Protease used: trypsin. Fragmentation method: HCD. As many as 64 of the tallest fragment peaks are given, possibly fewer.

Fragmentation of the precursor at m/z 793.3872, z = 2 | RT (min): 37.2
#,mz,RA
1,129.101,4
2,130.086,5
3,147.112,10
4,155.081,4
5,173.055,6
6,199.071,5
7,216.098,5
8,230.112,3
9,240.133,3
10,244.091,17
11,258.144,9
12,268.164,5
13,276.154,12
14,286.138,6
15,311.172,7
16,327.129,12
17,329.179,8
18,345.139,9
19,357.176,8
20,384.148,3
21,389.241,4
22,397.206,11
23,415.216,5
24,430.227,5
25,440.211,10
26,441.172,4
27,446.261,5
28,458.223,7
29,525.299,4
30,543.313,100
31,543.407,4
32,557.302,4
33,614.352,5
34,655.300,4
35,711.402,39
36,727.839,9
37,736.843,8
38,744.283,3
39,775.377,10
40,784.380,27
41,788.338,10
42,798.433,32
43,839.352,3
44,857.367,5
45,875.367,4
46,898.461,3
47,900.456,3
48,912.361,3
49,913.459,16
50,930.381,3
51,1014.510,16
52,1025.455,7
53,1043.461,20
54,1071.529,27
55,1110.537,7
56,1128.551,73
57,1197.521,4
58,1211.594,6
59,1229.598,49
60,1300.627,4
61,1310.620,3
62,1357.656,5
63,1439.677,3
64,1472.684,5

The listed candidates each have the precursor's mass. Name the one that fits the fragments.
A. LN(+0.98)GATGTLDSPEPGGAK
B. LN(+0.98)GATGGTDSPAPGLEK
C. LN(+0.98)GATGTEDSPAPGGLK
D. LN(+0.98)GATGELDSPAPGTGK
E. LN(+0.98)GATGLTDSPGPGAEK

B, that is, LN(+0.98)GATGGTDSPAPGLEK. Number of matched b and y ions: 12 for A, 24 for B, 12 for C, 12 for D and 14 for E.

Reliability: 99%
Peaks accounted for:
- y_1, 147.112
- y_2, 276.154
- y_3, 389.241
- y_4, 446.261
- y_5, 543.313
- y_6, 614.352
- y_7, 711.402
- y_8, 798.433
- y_9, 913.459
- y_10, 1014.510
- y_11, 1071.529
- y_12, 1128.551
- y_13, 1229.598
- y_14, 1300.627
- y_15, 1357.656
- y_16, 1472.684
- y_16(2+), 736.843
- b_3, 286.138
- b_4, 357.176
- b_5, 458.223
- b_9, 788.338
- b_10, 875.367
- b_12, 1043.461
- b_15, 1310.620
- y_1-H2O, 129.101
- y_1-NH3, 130.086
- y_5-H2O, 525.299
- y_12-H2O, 1110.537
- y_13-H2O, 1211.594
- y_16-H2O(2+), 727.839
- b_5-H2O, 440.211
- b_8-H2O, 655.300
- b_10-H2O, 857.367
- b_12-H2O, 1025.455
- a_3, 258.144
- a_4, 329.179
- a_5, 430.227
- prec-H2O(2+), 784.380
- internal-PG, 155.081
- internal-N(+0.98)G, 173.055
- internal-TGG, 216.098
- internal-GAT, 230.112
- internal-N(+0.98)GA, 244.091
- internal-PGL, 268.164
- internal-N(+0.98)GAT, 345.139
- internal-PGLE, 397.206